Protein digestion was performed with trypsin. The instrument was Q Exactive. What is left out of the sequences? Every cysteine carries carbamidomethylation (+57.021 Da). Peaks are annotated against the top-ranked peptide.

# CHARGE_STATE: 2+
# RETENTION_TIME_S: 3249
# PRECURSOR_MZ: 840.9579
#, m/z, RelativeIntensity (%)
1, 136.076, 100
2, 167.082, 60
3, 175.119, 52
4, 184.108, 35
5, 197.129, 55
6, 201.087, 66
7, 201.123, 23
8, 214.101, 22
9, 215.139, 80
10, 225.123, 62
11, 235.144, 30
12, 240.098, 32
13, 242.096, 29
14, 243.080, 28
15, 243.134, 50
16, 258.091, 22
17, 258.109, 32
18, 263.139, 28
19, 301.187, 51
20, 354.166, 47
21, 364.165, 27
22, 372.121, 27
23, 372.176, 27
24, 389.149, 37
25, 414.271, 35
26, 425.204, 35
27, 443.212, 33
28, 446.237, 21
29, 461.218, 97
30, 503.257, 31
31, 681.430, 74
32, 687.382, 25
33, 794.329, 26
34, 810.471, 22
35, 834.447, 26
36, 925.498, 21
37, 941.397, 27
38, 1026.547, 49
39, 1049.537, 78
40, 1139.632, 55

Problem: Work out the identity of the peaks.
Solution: 215.14 [a2], 681.43 [y7], 225.12 [b2-H2O], 1139.63 [y11], 301.19 [y3], 243.13 [b2], 1026.55 [y10], 354.17 [b3-H2O], 425.20 [b4-H2O], 414.27 [y4], 443.21 [b4], 372.18 [b3], 810.47 [y8], 925.50 [y9]

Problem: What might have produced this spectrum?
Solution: ELEAVLTDEPGLLGPK
Estimated probability: 99%
Likely interfering peptide: QMEQISQFLQAAER [z=2] - 175.12 [y1], 389.15 [b3], 446.24 [y4], 687.38 [y6], 834.45 [y7], 1049.54 [y9]